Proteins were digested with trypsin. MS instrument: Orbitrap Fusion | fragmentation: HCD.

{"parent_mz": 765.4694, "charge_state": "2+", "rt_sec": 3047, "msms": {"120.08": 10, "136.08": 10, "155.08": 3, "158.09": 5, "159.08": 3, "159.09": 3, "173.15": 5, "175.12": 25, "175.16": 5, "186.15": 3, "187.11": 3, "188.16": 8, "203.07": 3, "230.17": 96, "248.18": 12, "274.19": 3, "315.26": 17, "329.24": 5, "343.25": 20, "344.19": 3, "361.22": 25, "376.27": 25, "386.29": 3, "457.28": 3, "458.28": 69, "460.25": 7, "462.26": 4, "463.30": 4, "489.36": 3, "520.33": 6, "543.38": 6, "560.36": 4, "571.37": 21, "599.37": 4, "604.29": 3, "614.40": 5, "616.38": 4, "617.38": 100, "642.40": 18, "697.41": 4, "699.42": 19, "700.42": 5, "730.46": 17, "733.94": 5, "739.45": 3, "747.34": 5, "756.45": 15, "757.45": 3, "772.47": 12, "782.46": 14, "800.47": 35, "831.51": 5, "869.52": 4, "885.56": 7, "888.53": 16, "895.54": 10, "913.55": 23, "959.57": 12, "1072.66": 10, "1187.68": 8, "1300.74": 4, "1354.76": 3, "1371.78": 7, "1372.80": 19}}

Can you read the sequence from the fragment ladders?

The neutral mass is 1528.924 Da for the 2+ precursor at m/z 765.4694.

y series | from C-terminus | start H2O + H+ (19.018):
y1 376.27: +357.25 = K(+229.16)
y2 463.30: +87.03 = S
y3 520.33: +57.03 = G
y4 617.38: +97.05 = P
y5 730.46: +113.08 = L/I
y6 831.51: +101.05 = T
y7 888.53: +57.02 = G
y8 959.57: +71.04 = A
y9 1072.66: +113.09 = L/I
y10 1187.68: +115.02 = D
What is left from the last y ion to MH+: 342.25 = L/I with the terminal +229.16

Start at 1.007 (a proton) and follow the b series from the N-terminus:
b1 343.25: +342.24 = L/I with the terminal +229.16
b2 458.28: +115.03 = D
b3 571.37: +113.09 = L/I
b4 642.40: +71.03 = A
b5 699.42: +57.02 = G
b6 800.47: +101.05 = T
b7 913.55: +113.08 = L/I

Record: peptide [+229.1629]-LDLAGTLPGSK[+229.1629], matched; mass 1528.923 Da, calculated. These steps cannot tell L from I.

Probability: 0.99
Explained peaks: {"internal-PG": 155.08, "internal-GT": 159.08, "cleaved tag": 230.17, "a1": 315.26, "b1": 343.25, "y1": 376.27, "b2": 458.28, "y2": 463.30, "y3": 520.33, "b3": 571.37, "y4-H2O": 599.37, "a4": 614.40, "y4": 617.38, "b4": 642.40, "b5": 699.42, "y5": 730.46, "prec-H2O++": 756.45, "a6": 772.47, "b6-H2O": 782.46, "b6": 800.47, "y6": 831.51, "a7": 885.56, "y7": 888.53, "b7-H2O": 895.54, "b7": 913.55, "y8": 959.57, "y9": 1072.66, "y10": 1187.68}